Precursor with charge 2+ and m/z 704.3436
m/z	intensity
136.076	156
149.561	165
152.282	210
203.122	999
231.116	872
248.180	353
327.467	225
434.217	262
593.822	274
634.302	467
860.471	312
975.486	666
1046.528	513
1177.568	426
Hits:
#1 MVMADLLAEMAGR (prob. 0.99)
Mods: none
Precursor mass error: +0.4 ppm
Share of listed intensity explained: 77%
Bonds covered: 6 of 12
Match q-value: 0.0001
Taxon: Trichoplusia ni
Observed mass: 1406.673 Da
Order not shown by the fragments: M1-V2, A8-E9, M10-R13
Peak assignments: {"y4": 434.217, "y6 +AE": 634.302, "y8 +LL": 860.471, "y9 +D": 975.486, "y10 +A": 1046.528, "y11 +M": 1177.568, "b2 +MV": 231.116, "a2": 203.122}

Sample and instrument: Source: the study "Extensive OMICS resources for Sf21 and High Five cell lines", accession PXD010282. The study covers Spodoptera frugiperda and Trichoplusia ni. Recorded for this sample: strain: High Five; material: cells; extract: tryptic peptides, high pH reversed-phase prefractionated; method: MaxQuant Andromeda peak list, HCD FTMS. Digestion: trypsin. The peak lists were processed by MaxQuant, which moves fragments of known charge to their 1+ m/z.